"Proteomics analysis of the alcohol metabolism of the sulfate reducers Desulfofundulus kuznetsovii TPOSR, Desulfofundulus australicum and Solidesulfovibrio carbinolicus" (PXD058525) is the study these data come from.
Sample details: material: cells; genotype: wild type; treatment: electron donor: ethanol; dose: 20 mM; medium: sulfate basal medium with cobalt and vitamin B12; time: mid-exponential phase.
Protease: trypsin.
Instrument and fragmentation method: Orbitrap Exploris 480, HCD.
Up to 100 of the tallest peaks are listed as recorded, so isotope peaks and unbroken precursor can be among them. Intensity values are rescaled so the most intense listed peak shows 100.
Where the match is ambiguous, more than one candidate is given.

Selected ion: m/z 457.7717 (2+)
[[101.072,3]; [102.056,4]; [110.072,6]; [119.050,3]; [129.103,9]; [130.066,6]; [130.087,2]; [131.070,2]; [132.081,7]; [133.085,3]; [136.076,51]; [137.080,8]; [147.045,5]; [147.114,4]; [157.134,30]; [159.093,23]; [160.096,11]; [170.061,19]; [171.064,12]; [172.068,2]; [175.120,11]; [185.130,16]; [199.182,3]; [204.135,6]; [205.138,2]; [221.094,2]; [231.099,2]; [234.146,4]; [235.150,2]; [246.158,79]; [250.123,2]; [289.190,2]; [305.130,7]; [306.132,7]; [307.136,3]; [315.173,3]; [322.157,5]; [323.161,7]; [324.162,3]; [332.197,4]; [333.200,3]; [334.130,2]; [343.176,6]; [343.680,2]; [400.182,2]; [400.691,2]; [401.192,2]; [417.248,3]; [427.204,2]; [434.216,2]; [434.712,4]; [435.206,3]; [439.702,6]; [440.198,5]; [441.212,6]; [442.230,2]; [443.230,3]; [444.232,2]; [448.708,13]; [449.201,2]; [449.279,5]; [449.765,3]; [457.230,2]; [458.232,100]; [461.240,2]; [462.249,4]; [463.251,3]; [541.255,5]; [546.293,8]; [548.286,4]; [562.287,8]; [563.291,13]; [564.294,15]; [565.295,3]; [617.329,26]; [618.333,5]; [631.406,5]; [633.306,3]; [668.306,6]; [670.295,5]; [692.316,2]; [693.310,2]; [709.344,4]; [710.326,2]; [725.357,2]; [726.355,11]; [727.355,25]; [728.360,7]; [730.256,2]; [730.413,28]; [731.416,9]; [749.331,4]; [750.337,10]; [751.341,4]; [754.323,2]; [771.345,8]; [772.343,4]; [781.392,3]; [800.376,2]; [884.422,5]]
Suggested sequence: ALLAEQAAK [0.99]
Mods: none | Elemental formula: C40H71N11O13 | Precursor mass error: +6.1 ppm | Share of listed intensity explained: 18% | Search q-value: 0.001 | Source protein: Histidine kinase (C3Y92_01660, A0A4P6HGZ4) | Observed mass: 913.529 Da | Order not fixed by the main ion series: A1-L2
Fragment assignments:
101.072 → immonium Q
102.056 → immonium E
129.103 → y1-H2O
130.087 → y1-NH3
147.114 → y1
157.134 → a2
185.130 → b2
289.190 → y3
417.248 → y4
546.293 → y5
617.329 → y6
618.333 → y6 13C
730.413 → y7
731.416 → y7 13C
Likely co-fragmented peptide: YGSGHTEVILTENHDR (4+, m/z 457.72): y1 175.120, b2 221.094, y3 427.204, y5 670.295, y6 771.345, y7 884.422